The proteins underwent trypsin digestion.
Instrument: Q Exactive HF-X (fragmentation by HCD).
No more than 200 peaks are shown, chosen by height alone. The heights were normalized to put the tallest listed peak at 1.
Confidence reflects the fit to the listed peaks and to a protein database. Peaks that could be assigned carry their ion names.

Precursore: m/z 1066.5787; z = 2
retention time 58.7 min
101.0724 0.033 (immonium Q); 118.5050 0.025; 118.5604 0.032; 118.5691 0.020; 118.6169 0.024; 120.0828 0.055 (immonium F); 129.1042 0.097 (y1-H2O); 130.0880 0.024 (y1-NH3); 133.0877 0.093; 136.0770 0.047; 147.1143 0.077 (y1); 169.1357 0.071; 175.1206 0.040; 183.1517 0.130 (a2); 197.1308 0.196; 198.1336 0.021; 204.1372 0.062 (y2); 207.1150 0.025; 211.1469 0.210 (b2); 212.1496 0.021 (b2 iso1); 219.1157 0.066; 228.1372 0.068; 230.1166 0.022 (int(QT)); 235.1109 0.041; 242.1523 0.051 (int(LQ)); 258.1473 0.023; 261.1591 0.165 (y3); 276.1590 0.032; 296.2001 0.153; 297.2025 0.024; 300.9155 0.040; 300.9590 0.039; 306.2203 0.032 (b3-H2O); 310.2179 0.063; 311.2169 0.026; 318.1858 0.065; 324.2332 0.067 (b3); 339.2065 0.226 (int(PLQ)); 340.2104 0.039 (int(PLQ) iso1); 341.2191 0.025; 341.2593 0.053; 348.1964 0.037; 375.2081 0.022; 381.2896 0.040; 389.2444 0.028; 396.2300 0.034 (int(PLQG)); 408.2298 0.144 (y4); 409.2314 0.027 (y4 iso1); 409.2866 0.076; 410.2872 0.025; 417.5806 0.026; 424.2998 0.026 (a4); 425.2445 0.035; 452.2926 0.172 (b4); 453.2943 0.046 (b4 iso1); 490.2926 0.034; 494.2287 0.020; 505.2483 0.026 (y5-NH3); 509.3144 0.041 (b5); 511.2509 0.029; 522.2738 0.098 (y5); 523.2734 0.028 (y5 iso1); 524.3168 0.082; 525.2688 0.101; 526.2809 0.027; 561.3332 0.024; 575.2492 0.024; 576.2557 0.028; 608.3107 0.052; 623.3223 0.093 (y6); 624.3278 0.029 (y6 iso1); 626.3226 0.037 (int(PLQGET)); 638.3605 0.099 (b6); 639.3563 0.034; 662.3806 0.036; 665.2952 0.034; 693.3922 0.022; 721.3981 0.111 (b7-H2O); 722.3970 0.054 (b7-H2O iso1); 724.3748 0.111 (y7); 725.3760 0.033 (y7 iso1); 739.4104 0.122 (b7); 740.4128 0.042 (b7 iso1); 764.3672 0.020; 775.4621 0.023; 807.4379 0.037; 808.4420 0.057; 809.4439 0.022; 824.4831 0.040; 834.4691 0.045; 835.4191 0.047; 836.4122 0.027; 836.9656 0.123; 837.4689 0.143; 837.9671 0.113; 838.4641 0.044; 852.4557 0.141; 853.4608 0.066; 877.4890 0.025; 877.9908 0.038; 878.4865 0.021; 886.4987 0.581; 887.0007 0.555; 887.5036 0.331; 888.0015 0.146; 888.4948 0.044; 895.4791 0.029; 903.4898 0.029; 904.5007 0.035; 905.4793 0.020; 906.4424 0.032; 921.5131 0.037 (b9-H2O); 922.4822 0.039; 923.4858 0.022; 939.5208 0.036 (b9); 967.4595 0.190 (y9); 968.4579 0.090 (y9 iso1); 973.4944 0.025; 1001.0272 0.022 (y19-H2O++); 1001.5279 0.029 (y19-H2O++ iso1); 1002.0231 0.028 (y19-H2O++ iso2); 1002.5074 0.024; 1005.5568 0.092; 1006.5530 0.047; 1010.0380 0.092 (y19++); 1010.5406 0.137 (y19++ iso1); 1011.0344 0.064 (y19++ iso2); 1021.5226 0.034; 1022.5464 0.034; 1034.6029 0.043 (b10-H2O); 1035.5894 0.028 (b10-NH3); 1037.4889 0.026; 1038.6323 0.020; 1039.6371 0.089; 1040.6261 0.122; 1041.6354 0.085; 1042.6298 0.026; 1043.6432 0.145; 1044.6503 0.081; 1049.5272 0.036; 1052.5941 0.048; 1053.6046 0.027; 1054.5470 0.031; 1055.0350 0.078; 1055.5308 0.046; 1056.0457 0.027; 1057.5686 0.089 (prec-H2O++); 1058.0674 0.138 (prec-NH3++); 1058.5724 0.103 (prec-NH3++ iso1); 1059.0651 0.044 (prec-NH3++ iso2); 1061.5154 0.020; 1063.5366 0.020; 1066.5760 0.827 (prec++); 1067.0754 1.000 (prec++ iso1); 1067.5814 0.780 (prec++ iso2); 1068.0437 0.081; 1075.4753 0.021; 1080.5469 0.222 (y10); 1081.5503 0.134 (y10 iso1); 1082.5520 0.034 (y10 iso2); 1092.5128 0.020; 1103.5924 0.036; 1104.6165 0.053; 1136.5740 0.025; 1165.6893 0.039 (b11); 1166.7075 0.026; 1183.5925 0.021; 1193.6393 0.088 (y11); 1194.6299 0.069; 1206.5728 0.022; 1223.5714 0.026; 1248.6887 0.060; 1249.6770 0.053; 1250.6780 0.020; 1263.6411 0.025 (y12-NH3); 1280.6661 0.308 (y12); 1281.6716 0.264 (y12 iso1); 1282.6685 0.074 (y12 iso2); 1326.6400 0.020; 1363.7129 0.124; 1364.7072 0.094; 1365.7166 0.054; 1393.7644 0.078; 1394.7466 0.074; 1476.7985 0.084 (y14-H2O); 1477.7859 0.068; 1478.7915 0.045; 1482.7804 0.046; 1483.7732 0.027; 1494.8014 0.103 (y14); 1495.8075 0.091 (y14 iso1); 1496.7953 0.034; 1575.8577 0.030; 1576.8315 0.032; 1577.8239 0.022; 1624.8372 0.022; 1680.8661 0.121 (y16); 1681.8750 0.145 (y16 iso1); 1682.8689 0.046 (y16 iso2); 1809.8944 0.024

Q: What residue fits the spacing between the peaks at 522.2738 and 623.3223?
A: They sit 101.0485 apart, and that matches threonine (T) (residue mass 101.0477).

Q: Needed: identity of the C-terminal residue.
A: Lysine (K).

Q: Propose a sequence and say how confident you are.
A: LPLQGETISIIDQTTNFGGK
Assignment confidence: near certain
Not ruled out: n/a

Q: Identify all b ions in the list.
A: b2, b3, b4, b5, b6, b7, b9 and b11.

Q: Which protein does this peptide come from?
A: Ribokinase (rbsK, A0AB35FYT2, Leuconostoc gelidum), residues 21 to 40; the same sequence is also encoded elsewhere (other genes: 1).

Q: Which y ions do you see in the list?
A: y1, y2, y3, y4, y5, y6, y7, y9, y10, y11, y12, y14, y16 and y19.

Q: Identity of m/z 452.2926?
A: m/z 452.2926, ion b4, the first 4 residues (LPLQ), charge 1+.